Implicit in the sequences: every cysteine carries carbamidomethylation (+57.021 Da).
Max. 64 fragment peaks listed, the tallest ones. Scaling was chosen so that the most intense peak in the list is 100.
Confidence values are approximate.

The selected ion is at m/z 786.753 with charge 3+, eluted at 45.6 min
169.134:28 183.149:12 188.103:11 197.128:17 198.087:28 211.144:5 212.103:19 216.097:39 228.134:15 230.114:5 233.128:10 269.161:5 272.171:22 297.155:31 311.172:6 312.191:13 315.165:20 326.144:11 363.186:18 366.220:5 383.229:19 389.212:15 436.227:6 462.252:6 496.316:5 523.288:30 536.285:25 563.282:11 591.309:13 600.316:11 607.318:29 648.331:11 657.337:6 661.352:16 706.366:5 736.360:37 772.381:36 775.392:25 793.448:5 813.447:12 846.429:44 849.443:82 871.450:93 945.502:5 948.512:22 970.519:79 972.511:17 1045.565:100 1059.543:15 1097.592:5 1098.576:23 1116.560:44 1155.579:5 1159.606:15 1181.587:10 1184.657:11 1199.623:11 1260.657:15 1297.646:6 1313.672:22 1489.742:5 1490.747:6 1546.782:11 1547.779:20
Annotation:
PV-CO internal	169.134
TN-CO internal	188.103
PV internal	197.128
TN-H2O internal	198.087
NP internal	212.103
TN internal	216.097
QV internal	228.134
QT internal	230.114
b3-H2O+	269.161
NPV internal	311.172
y3-NH3+	315.165
b4-NH3+	383.229
y4+	389.212
b8++	436.227
y10++	523.288
y5+	536.285
b11-H2O++	591.309
b11++	600.316
y6+	607.318
b12-H2O++	648.331
b12++	657.337
y7+	736.360
b7+	772.381
y8+	849.443
b8+	871.450
y9+	948.512
b9+	970.519
y10+	1045.565
b10+	1098.576
y11+	1159.606
b11+	1199.623
y12+	1260.657
b12+	1313.672
Putative peptide: KGTLEDQVVQTNPVLEAFGNAK
Chance of being right: 90%
PTMs: none
Formula: C103H168N28O35
Theoretical neutral mass: 2357.2227 Da
Backbone bonds with an ion: 12 of 21
Neutral mass: 2357.237 Da

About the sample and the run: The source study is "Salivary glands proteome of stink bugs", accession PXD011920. Recorded for this sample: material: salivary glands (mature females); extract: soluble protein, trypsin digest. Proteins were digested with trypsin. Analysis was carried out on Q Exactive Plus.